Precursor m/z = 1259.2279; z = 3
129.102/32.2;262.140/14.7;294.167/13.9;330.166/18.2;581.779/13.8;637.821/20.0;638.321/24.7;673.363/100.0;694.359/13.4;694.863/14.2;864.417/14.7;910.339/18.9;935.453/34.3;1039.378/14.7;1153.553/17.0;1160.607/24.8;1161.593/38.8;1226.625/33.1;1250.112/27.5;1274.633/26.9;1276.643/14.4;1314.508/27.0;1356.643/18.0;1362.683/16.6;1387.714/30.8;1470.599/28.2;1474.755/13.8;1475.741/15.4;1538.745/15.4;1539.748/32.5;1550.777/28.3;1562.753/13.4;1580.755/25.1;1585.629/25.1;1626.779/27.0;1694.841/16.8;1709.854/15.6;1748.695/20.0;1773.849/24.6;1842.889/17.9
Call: no confident match

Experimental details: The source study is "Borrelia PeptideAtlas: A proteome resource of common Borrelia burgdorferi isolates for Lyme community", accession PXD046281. Organism(s): Borreliella burgdorferi. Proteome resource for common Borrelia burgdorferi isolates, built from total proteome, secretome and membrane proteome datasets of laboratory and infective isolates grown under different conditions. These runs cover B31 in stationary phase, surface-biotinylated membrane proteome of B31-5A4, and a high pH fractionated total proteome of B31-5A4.